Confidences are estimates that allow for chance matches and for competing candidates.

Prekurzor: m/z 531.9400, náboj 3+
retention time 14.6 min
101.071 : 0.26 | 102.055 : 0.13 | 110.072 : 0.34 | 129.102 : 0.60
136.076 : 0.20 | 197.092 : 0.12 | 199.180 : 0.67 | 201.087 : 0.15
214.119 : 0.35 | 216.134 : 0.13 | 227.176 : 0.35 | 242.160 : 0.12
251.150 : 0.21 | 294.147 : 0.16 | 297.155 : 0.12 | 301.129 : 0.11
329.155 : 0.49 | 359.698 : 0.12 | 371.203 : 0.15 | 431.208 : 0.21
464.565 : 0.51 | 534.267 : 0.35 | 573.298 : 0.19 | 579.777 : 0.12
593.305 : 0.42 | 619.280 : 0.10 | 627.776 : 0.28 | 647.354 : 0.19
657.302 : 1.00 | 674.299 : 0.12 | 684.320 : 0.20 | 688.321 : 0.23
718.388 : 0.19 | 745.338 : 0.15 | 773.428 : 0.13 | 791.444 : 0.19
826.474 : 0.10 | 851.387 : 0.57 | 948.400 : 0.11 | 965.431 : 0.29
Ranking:
  LILHGTSSQPEHM[Oxidation]K: 90%
Elemental formula: C68H112N20O22S; Calculated mass: 1592.7981 Da; Intensity explained: 54%; Backbone bonds with an ion: 5 of 13; From protein: Neuroendocrine convertase 1 (PCSK1, P29120); Precursor neutral mass: 1592.798 Da; Residues whose order the peaks leave open: H4-Q9, P10-E11, M13-K14
Matched peaks:
101.071 : 0.26 imm. Q | 102.055 : 0.13 imm. E | 110.072 : 0.34 imm. H | 129.102 : 0.60 y1-H2O
136.076 : 0.20 ? | 197.092 : 0.12 ? | 199.180 : 0.67 a2 | 201.087 : 0.15 ?
214.119 : 0.35 ? | 216.134 : 0.13 ? | 227.176 : 0.35 b2 | 242.160 : 0.12 ?
251.150 : 0.21 ? | 294.147 : 0.16 y2 | 297.155 : 0.12 y5-CH4SO^2+ | 301.129 : 0.11 ?
329.155 : 0.49 y5^2+ | 359.698 : 0.12 ? | 371.203 : 0.15 ? | 431.208 : 0.21 y3
464.565 : 0.51 ? | 534.267 : 0.35 ? | 573.298 : 0.19 b11-H2O^2+ | 579.777 : 0.12 ?
593.305 : 0.42 y5-CH4SO | 619.280 : 0.10 ? | 627.776 : 0.28 y11^2+ | 647.354 : 0.19 ?
657.302 : 1.00 y5 | 674.299 : 0.12 ? | 684.320 : 0.20 y12^2+ | 688.321 : 0.23 ?
718.388 : 0.19 ? | 745.338 : 0.15 ? | 773.428 : 0.13 ? | 791.444 : 0.19 b8-H2O
826.474 : 0.10 ? | 851.387 : 0.57 ? | 948.400 : 0.11 ? | 965.431 : 0.29 ?

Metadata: organism=Homo sapiens. The enzyme used for digestion was trypsin. The experiment used HCD for fragmentation.